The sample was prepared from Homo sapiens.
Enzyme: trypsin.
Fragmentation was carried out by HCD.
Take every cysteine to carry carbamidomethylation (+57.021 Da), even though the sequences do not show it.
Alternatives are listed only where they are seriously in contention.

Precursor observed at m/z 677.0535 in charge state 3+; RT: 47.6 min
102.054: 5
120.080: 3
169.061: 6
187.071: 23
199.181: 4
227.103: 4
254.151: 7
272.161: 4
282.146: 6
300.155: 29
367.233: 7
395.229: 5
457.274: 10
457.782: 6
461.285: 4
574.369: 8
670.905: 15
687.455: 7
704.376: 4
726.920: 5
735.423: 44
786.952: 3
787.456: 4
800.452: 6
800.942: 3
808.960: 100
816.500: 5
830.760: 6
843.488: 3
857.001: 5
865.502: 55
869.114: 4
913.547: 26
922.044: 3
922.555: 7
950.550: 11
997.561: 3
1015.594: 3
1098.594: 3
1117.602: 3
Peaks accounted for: 461.285 [y4+] | 574.369 [y5+] | 687.455 [y6+] | 816.500 [y7+] | 913.547 [y8+] | 457.274 [y8++] | 670.905 [y12++] | 735.423 [y13++] | 808.960 [y14++] | 865.502 [y15++] | 922.044 [y16++] | 950.550 [y17++] | 187.071 [b2+] | 300.155 [b3+] | 726.920 [y13-NH3++] | 800.452 [y14-NH3++] | 169.061 [b2-H2O+] | 282.146 [b3-H2O+] | 395.229 [b4-H2O+] | 1098.594 [b10-H2O+] | 102.054 [a1+] | 272.161 [a3+] | 227.103 [internal PE] | 120.080 [immonium F]
Suggested sequence: EGLLFEGRITPELLTRGK
Probability correct: 99%
Modifications: none | Calculated mass: 2028.1368 Da | Mass error: +0.9 ppm | Intensity explained: 84% | Bond coverage: 11 of 17 | Protein match: Hexokinase-1 (HK1, P19367) | Observed mass: 2028.139 Da | Order not fixed by the main ion series: G7-T10, T15-K18